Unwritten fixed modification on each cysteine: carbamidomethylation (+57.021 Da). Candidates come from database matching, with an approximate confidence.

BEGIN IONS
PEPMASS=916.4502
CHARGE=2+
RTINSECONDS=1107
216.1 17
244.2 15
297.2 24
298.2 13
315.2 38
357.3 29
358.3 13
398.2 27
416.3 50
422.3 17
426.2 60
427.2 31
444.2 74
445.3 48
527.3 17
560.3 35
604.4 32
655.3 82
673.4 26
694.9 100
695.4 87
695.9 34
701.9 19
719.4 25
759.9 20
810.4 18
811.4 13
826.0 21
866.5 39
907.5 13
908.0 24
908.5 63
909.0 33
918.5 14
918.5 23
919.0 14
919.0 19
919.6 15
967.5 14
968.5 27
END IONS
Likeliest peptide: VNTEPNPITFDLTNEK [probable, 90%]
PTMs: none | Molecular formula: C80H126N20O29 | Calculated monoisotopic mass: 1830.9000 Da | Error: -7.7 ppm | Share of listed intensity explained: 43% | Backbone bonds with an ion: 7 of 15 | From protein: Rho GDP-dissociation inhibitor (RDI1, Q12434) | Residues: 75-90 | Organism: Saccharomyces cerevisiae | Measured neutral mass: 1830.886 Da | Specificity: one end was not made by the enzyme
Peak identities:
- 604.4: y5
- 719.4: y6
- 866.5: y7
- 967.5: y8
- 694.9: y12++
- 315.2: b3
- 444.2: b4
- 655.3: b6
- 297.2: b3-H2O
- 426.2: b4-H2O
- 416.3: a4
- 907.5: precursor-H2O++

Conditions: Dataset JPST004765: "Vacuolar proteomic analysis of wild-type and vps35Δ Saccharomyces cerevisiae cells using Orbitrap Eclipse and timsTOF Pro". Source species: Saccharomyces cerevisiae. Sample conditions: strain: BY4741; material: isolated vacuoles; genotype: vps35 deletion; time: stationary phase. Protein digestion was performed with trypsin. Expect fragment mass errors of up to 0.5 m/z.